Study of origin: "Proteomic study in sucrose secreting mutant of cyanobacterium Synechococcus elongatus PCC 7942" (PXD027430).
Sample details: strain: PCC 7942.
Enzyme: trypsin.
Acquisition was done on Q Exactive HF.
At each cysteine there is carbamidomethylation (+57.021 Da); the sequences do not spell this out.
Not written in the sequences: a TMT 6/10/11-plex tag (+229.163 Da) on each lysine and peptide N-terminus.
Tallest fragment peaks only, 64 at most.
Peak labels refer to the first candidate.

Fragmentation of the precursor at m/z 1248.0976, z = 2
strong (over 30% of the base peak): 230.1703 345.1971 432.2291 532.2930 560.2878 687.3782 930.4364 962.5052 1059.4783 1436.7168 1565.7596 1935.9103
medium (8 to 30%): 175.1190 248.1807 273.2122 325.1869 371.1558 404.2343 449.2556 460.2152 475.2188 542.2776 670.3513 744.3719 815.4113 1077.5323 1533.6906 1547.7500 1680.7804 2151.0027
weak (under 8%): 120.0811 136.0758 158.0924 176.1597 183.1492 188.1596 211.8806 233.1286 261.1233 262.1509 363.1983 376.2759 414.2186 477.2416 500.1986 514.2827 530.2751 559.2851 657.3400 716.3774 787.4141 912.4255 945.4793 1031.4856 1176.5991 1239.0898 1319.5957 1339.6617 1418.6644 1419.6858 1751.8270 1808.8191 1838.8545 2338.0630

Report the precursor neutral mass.
Computed: 2494.181 Da. Method: (m/z − 1.00728) × 2.

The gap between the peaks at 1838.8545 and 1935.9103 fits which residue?
Subtraction gives 97.0558, which matches the residue mass of proline (P) (97.0528).

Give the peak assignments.
* 175.12 = y1
* 262.15 = y2
* 363.20 = y3
* 477.24 = y4
* 687.38 = y6
* 962.51 = y8
* 1077.53 = y9
* 1176.60 = y10
* 1339.66 = y11
* 1436.72 = y12
* 1565.76 = y13
* 1751.83 = y15
* 1838.85 = y16
* 1935.91 = y17
* 2151.00 = y19
* 345.20 = b1
* 432.23 = b2
* 560.29 = b3
* 657.34 = b4
* 744.37 = b5
* 815.41 = b6
* 930.44 = b7
* 1059.48 = b8
* 1319.60 = b10
* 1418.66 = b11
* 1533.69 = b12
* 1808.82 = b14
* 158.09 = y1-NH3
* 460.22 = y4-NH3
* 670.35 = y6-NH3
* 945.48 = y8-NH3
* 1419.69 = y12-NH3
* 1547.75 = y13-H2O
* 414.22 = b2-H2O
* 542.28 = b3-H2O
* 912.43 = b7-H2O
* 404.23 = a2
* 532.29 = a3
* 716.38 = a5
* 787.41 = a6
* 1031.49 = a8
* 1239.09 = precursor-H2O 2+
* 233.13 = internal PY-CO
* 261.12 = internal PY
* 325.19 = internal PLN
* 371.16 = internal PSAD
* 475.22 = internal PYVD
* 500.20 = internal PSADE
* 120.08 = immonium F
* 136.08 = immonium Y
* 230.17 = whole tag

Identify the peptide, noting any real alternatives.
DSQPSADEPYVDFQPLNTSR, 99%